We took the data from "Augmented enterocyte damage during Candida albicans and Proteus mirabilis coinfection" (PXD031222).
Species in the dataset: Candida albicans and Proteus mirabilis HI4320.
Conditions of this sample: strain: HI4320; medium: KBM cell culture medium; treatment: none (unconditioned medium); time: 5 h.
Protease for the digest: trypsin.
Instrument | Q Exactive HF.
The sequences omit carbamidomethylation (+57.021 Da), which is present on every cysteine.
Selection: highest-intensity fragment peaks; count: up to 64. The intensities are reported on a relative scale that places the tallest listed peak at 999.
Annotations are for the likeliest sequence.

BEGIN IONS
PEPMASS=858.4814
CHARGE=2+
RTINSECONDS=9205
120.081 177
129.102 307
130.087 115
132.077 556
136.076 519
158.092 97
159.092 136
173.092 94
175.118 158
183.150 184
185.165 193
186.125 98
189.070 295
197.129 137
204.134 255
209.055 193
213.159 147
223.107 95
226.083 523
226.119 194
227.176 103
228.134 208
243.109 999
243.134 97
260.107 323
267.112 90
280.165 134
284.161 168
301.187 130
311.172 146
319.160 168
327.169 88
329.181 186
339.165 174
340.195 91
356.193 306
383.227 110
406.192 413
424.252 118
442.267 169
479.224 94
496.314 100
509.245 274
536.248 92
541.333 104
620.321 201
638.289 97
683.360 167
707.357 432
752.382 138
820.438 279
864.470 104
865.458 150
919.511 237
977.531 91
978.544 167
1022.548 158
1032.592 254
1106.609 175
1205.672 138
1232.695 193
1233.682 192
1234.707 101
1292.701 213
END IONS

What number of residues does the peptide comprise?
Residue count: 17.

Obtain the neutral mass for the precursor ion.
Mass (neutral) 1714.948 Da, computed as (m/z − 1.00728) × 2.

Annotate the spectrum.
204.134: y2
319.160: y3
406.192: y4
620.321: y6
707.357: y7
820.438: y8
919.511: y9
1032.592: y10
243.109: b2
356.193: b3
129.102: y1-H2O
130.087: y1-NH3
186.125: y2-H2O
226.083: b2-NH3
339.165: b3-NH3
329.181: internal LGSA

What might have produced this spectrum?
1) NQLGSAIIVLSTISDGK (0.99)

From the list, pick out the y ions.
y2, y3, y4, y6, y7, y8, y9 and y10.